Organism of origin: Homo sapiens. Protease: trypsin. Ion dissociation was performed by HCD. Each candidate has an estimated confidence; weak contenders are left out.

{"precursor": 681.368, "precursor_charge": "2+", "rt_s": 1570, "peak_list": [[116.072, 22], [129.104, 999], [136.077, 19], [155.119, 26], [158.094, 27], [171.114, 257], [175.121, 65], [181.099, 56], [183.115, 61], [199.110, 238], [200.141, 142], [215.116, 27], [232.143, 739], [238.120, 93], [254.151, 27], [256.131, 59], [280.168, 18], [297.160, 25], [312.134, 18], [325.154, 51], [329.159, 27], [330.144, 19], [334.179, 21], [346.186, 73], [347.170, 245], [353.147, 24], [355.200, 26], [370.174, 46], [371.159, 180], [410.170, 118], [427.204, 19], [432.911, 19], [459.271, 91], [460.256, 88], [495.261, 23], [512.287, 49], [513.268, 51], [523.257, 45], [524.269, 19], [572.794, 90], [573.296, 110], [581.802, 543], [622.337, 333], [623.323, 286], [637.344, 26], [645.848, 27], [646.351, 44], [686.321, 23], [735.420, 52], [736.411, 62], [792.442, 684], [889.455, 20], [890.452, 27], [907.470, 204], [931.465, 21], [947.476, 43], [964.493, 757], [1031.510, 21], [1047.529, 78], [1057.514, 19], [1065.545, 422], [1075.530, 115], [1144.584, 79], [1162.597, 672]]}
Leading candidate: AKPTGN[Deamidated]GIYINGR
Assignment confidence: medium
Lower-ranked matches: AKPTGNGIYIN[Deamidated]GR - very low
Too few site-determining ions to place the modification firmly.
Species: Homo sapiens
Fragment annotation (top candidate):
ion	m/z
Y immonium	136.08
y1-NH3	158.09
GI internal	171.11
y1	175.12
PT-H2O internal	181.10
b2-NH3	183.12
PT internal	199.11
b2	200.14
y2-NH3	215.12
y2	232.14
PTG-H2O internal	238.12
PTG internal	256.13
b3-NH3	280.17
y3-NH3	329.16
GIY internal	334.18
y3	346.19
PTGN[Deamidated] internal	371.16
y4	459.27
y10-H2O²⁺	524.27
y11-H2O²⁺	572.79
y11-H2O²⁺ M+1	573.30
y11²⁺	581.80
y5	622.34
y12-NH3²⁺	637.34
y12²⁺	645.85
y6	735.42
y7	792.44
y8-NH3	890.45
y8	907.47
y9-NH3	947.48
y9	964.49
y10-H2O	1047.53
y10	1065.55
y11-H2O	1144.58
y11	1162.60